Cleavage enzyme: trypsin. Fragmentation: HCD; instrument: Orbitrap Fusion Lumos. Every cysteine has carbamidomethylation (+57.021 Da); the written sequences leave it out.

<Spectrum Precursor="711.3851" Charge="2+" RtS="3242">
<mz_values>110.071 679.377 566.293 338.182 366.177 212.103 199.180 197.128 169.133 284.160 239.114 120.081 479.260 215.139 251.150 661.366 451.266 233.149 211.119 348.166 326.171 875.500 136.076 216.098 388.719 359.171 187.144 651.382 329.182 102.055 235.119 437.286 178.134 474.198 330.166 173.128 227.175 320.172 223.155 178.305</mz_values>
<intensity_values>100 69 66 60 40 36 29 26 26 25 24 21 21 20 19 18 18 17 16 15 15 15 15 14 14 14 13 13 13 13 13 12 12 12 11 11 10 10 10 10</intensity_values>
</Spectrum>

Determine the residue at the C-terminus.
The residue is leucine or isoleucine (L/I).

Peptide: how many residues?
13 residues in total.

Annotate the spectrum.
[(233.149, "y2"), (338.182, "b3"), (451.266, "b4"), (566.293, "b5"), (679.377, "b6"), (388.719, "b7++"), (875.500, "b8"), (215.139, "y2-H2O"), (329.182, "y3-H2O"), (330.166, "y3-NH3"), (320.172, "b3-H2O"), (661.366, "b6-H2O"), (173.128, "a2"), (651.382, "a6"), (169.133, "int(PV-CO)"), (197.128, "int(PV)"), (216.098, "int(NT)"), (223.155, "int(HL-CO)"), (251.150, "int(HL)"), (326.171, "int(DLP)"), (366.177, "int(HLD)"), (479.260, "int(HLDL)"), (102.055, "Imm-E"), (110.071, "Imm-H")]

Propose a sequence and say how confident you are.
TVHLDLPVEANTL, 0.99

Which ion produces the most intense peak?
The ion observed at m/z 110.071 is Imm-H. It represents the immonium ion of histidine.

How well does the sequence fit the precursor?
m/z calculated: 711.3854. Resulting error: -0.4 ppm.

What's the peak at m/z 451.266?
That's b4 at m/z 451.266, in other words the first 4 residues (TVHL), charge 1+.

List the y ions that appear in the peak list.
y2.